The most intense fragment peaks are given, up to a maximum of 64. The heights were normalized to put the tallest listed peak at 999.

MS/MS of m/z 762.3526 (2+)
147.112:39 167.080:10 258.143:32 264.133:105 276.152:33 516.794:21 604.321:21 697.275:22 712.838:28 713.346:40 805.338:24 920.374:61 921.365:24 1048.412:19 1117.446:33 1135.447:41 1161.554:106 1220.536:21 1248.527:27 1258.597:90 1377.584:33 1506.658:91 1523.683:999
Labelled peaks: 147.112 (y1 +K) | 276.152 (y2 +E) | 604.321 (y5 +QSL) | 805.338 (b6) | 920.374 (b7 +D) | 1048.412 (b8 +Q) | 1135.447 (b9 +S) | 1248.527 (b10 +L) | 1377.584 (b11 +E) | 258.143 (y2-H2O) | 1117.446 (b9-H2O) | 1220.536 (a10) | 1523.683 (p)
Proposed peptide: NREEFEDQSLEK
Conf.: strong
Close rivals: -
Precursor mass error: +0.4 ppm | Explained intensity: 72% | Bond coverage: 6 of 11 | Source protein: Nucleosome-remodeling factor subunit BPTF (BPTF, Q12830) | Position in protein: 593-604 | Species: Homo sapiens | Stretches of unproven order: N1-E6

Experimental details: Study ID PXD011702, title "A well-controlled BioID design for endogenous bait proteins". This one is from Homo sapiens. Sample details: strain: HCT116; material: cells; treatment: doxorubicin and biotin; dose: doxorubicin 1 µM; biotin 50 µM; time: 24 h; medium: McCoy's 5A with dialyzed FBS; extract: streptavidin enrichment of biotinylated proteins. Proteins were proteolysed with trypsin. Run on Q Exactive. Multiply charged fragments may be listed at their singly charged m/z, since the data were charge-deconvoluted.